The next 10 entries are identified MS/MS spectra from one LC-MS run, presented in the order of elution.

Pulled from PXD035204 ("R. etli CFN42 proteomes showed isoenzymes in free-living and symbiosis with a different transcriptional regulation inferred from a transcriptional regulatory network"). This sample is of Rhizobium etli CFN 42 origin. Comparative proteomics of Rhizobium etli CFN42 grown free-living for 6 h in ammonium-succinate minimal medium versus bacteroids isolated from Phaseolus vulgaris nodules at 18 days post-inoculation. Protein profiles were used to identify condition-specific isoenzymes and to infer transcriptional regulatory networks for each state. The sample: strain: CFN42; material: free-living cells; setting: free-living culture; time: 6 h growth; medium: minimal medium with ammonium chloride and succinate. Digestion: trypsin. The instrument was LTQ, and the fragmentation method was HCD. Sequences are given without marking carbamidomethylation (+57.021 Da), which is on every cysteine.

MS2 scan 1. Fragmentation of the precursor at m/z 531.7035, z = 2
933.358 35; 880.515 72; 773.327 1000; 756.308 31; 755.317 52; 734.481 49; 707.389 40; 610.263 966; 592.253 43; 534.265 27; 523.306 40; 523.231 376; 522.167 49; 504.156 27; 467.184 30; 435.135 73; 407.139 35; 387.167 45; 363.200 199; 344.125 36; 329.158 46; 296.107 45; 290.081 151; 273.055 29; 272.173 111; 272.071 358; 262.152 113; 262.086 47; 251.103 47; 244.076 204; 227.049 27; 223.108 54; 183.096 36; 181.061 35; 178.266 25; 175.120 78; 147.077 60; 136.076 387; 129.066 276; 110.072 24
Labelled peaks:
136.076,imm. Y
175.120,y1+
223.108,int. YS-CO
251.103,int. YS
262.086,a2+
262.152,y2+
272.071,b2-H2O+
290.081,b2+
363.200,y3+
387.167,y6++
435.135,b3-H2O+
467.184,y7++
522.167,b4-H2O+
523.231,y4+
592.253,y5-H2O+
610.263,y5+
755.317,y6-H2O+
756.308,y6-NH3+
773.327,y6+
933.358,y7+
Best hit: ECYSCTSR (high)
Modifications: only the fixed ones
Monoisotopic mass: 1061.3906 Da
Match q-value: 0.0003
Neutral mass: 1061.392 Da
Order not fixed by the main ion series: none

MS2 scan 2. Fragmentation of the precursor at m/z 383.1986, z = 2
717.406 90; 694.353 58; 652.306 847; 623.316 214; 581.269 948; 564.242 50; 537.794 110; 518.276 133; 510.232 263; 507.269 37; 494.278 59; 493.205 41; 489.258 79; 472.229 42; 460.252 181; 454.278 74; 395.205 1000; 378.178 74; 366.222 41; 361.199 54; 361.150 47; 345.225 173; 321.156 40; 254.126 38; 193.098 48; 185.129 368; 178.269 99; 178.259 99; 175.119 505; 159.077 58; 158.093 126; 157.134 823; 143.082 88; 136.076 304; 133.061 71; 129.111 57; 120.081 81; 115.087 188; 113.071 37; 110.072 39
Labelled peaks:
115.087,int. AA-CO
136.076,imm. Y
143.082,int. AA
157.134,a2+
158.093,y1-NH3+
175.119,y1+
185.129,b2+
321.156,y2-NH3+
378.178,y3-NH3+
395.205,y3+
493.205,y4-NH3+
510.232,y4+
564.242,y5-NH3+
581.269,y5+
652.306,y6+
Best hit: LAADGYR (high)
Modifications: none
Monoisotopic mass: 764.3817 Da
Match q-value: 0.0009
From protein: Probable oxidoreductase protein (RHE_PF00008, Q2JZT4)
Position in protein: 9-15
Neutral mass: 764.383 Da
Order not fixed by the main ion series: G5-Y6

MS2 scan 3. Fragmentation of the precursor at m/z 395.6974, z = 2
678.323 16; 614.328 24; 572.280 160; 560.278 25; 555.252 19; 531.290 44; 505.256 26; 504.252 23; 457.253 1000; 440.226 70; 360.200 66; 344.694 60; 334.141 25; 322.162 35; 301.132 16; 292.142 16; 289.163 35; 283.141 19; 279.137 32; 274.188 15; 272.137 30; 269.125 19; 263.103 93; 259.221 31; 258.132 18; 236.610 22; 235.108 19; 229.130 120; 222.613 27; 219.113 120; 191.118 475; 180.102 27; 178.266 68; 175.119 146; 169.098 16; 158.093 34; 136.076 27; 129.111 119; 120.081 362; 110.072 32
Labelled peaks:
120.081,imm. F
158.093,y1-NH3+
169.098,int. PA
175.119,y1+
191.118,a2+
219.113,b2+
229.130,y4++
235.108,int. FD-CO
263.103,int. FD
272.137,y2-NH3+
283.141,int. PAN
289.163,y2+
334.141,b3+
360.200,y3+
440.226,y4-NH3+
457.253,y4+
555.252,y5-NH3+
572.280,y5+
Best hit: AFDPANR (high)
Modifications: none
Monoisotopic mass: 789.3770 Da
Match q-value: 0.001
Neutral mass: 789.380 Da
Order not fixed by the main ion series: A1-F2

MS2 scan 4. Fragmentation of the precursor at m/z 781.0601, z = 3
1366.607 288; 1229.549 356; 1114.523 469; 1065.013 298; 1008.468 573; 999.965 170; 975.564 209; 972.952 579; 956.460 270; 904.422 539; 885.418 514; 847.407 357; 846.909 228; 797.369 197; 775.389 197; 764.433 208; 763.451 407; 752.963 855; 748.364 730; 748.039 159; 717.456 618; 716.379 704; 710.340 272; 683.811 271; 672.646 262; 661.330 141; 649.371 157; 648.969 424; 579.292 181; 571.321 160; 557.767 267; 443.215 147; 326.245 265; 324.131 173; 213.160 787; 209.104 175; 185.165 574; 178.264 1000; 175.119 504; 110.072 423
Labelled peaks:
110.072,imm. H
175.119,y1+
185.165,a2+
209.104,int. AH
213.160,b2+
324.131,int. AHD
326.245,b3+
443.215,y8++
557.767,y11++
649.371,b6+
661.330,y6+
672.646,y19+++
683.811,y13++
710.340,y20+++
748.039,y21+++
748.364,y7+
775.389,parent-NH3+++
797.369,y15++
846.909,y16++
847.407,y16++ isotope
885.418,y8+
904.422,y17++
956.460,y9+
972.952,y18++
975.564,b9+
999.965,y19-NH3++
1008.468,y19++
1065.013,y20++
1114.523,y11+
1229.549,y12+
1366.607,y13+
Best hit: VLIAHDVNIHDGTAHSANATER (high)
Modifications: none
Monoisotopic mass: 2340.1571 Da
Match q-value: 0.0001
From protein: Probable acetyltransferase protein (RHE_CH00750, Q2KC72)
Position in protein: 101-122
Neutral mass: 2340.158 Da
Order not fixed by the main ion series: N8-I9, G12-T13, A17-E21

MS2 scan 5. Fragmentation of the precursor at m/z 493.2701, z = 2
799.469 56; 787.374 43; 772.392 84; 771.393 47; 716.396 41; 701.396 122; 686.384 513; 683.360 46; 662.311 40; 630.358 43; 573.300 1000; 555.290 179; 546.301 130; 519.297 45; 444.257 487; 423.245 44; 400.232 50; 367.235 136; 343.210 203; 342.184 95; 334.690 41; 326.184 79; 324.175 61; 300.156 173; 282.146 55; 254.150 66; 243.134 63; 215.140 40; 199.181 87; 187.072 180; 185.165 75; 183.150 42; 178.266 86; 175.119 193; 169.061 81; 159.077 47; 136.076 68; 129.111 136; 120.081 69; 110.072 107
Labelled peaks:
159.077,a2+
169.061,b2-H2O+
175.119,y1+
187.072,b2+
215.140,int. IE-CO
243.134,int. IE
282.146,b3-H2O+
300.156,b3+
326.184,y3-NH3+
334.690,y6-H2O++
343.210,y3+
444.257,y4+
555.290,y5-H2O+
573.300,y5+
686.384,y6+
799.469,y7+
Best hit: EGLIETPAR (high)
Modifications: none
Monoisotopic mass: 984.5240 Da
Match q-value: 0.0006
From protein: GTP cyclohydrolase 1 (folE, Q2K854)
Position in protein: 41-49
Neutral mass: 984.526 Da
Order not fixed by the main ion series: E1-G2, P7-A8

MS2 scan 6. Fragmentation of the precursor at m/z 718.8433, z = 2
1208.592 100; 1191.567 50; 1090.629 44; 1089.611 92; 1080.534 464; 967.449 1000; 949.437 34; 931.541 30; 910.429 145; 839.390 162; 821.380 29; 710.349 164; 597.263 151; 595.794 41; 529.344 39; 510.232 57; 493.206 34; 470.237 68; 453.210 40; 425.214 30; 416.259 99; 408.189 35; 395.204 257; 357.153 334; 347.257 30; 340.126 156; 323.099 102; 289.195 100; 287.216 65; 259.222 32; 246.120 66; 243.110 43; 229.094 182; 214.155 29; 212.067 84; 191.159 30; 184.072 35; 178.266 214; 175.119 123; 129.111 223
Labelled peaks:
175.119,y1+
212.067,b2-NH3+
229.094,b2+
243.110,int. NQ
340.126,b3-NH3+
357.153,b3+
395.204,y3+
453.210,b4-NH3+
470.237,b4+
493.206,y4-NH3+
510.232,y4+
595.794,y11-H2O++
597.263,y5+
710.349,y6+
821.380,y7-H2O+
839.390,y7+
910.429,y8+
949.437,y9-H2O+
967.449,y9+
1080.534,y10+
1191.567,y11-NH3+
1208.592,y11+
Best hit: NNQLGAEISDGYR (high)
Modifications: none
Monoisotopic mass: 1435.6692 Da
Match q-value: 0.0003
From protein: Hypothetical conserved protein (RHE_CH03157, Q2K5G3)
Position in protein: 287-299
Neutral mass: 1435.672 Da
Order not fixed by the main ion series: G11-Y12

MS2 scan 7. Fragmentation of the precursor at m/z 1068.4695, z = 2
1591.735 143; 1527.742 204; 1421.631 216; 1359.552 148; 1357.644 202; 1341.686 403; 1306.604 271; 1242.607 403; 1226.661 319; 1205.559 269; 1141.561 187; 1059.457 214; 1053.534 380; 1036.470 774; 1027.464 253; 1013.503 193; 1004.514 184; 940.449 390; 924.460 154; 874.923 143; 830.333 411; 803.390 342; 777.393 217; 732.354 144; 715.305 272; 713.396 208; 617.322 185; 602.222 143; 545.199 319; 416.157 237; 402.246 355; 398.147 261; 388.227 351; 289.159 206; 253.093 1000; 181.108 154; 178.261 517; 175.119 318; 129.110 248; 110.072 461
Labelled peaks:
110.072,imm. H
175.119,y1+
253.093,b2+
398.147,b3-H2O+
402.246,y3+
416.157,b3+
545.199,b4+
602.222,b5+
713.396,y6-CH4SO+
715.305,b6+
777.393,y6+
830.333,b7+
1013.503,y9-CH4SO+
1036.470,parent-CH4SO++
1141.561,y11-CH4SO+
1205.559,y11+
1242.607,y12-CH4SO+
1306.604,y12+
1357.644,y13-CH4SO+
1359.552,b13+
1421.631,y13+
1527.742,y15-CH4SO+
1591.735,y15+
Best hit: HDYEGLDTGAANDLM[Oxidation]DNLR (high)
Modifications: oxidation on M15
Monoisotopic mass: 2134.9226 Da
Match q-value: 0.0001
From protein: phosphoglucomutase (alpha-D-glucose-1,6-bisphosphate-dependent) (pgm, Q2K484)
Position in protein: 415-433
Neutral mass: 2134.924 Da
Order not fixed by the main ion series: H1-D2, G9-D13, L14-D16, N17-L18

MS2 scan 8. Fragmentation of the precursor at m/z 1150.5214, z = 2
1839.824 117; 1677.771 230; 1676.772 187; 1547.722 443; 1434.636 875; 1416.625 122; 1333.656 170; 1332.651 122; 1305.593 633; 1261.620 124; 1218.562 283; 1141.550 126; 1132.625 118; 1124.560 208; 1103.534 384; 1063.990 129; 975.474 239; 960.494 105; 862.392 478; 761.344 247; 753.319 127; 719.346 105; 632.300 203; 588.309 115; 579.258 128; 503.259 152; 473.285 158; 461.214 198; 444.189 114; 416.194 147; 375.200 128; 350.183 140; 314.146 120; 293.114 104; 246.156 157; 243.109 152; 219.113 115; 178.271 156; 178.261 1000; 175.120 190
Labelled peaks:
175.120,y1+
219.113,b2+
243.109,int. GGQ
246.156,y2+
293.114,int. YE
314.146,int. AGGQ
375.200,y3+
444.189,b5-NH3+
461.214,b5+
503.259,y4+
632.300,y5+
753.319,b7+
761.344,y6+
862.392,y7+
975.474,y8+
1103.534,y9+
1218.562,y10+
1305.593,y11+
1416.625,y12-H2O+
1434.636,y12+
1547.722,y13+
1676.772,y14+
1677.771,y14+ isotope
1839.824,y15+
Best hit: FAGGQYEIESDQLTEEQEAR (high)
Modifications: none
Monoisotopic mass: 2299.0240 Da
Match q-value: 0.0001
From protein: Conjugal transfer protein B (trbB, Q2K2R0)
Position in protein: 303-322
Neutral mass: 2299.028 Da
Order not fixed by the main ion series: F1-A2, G3-Q5

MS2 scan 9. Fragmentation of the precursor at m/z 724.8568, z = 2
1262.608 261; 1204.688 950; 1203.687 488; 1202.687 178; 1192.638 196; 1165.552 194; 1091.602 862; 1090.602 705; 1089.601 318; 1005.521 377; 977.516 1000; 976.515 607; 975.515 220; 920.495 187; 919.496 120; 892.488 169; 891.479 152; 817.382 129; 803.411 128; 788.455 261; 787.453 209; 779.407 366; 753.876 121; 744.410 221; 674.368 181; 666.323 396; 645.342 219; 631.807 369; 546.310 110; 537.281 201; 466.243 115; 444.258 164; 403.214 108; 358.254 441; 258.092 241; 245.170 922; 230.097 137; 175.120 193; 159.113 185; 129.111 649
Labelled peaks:
159.113,a2+
175.120,y1+
403.214,y3+
631.807,y10++
645.342,y5+
744.410,y6+
891.479,y7+
892.488,y7+ isotope
1005.521,y8+
1165.552,y9+
1262.608,y10+
Best hit: SVPCNFVEIMPR (high)
Modifications: only the fixed ones
Monoisotopic mass: 1447.6952 Da
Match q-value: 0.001
From protein: Molybdenum cofactor biosynthesis protein B (moaB, Q2KBV3)
Position in protein: 161-172
Neutral mass: 1447.699 Da
Order not fixed by the main ion series: S1-V2, E8-I9, M10-P11

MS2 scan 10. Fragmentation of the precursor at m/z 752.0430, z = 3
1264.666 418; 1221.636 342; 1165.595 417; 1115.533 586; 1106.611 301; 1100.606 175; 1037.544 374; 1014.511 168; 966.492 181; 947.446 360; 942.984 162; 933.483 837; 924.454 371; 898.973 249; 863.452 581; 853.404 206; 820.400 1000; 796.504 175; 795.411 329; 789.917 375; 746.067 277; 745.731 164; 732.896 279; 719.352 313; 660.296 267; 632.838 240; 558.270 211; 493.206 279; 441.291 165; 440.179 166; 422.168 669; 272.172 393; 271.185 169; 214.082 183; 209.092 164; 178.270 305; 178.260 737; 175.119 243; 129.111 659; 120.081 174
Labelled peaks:
120.081,imm. F
175.119,y1+
209.092,b2-H2O+
272.172,y2+
440.179,b5-H2O+
632.838,y11++
732.896,y13++
789.917,y14++
795.411,y7+
863.452,y15++
898.973,y16++
924.454,y8+
933.483,y17-H2O++
1014.511,y19++
1037.544,y9+
1165.595,y10+
1264.666,y11+
Best hit: EPSGSAFNSIVQLEHESGIPR (high)
Modifications: none
Monoisotopic mass: 2253.1026 Da
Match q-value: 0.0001
From protein: Thermolabile glutaminase (glsA, O87405)
Position in protein: 89-109
Neutral mass: 2253.107 Da
Order not fixed by the main ion series: E1-P2, S3-S5, S9-I10, H15-I19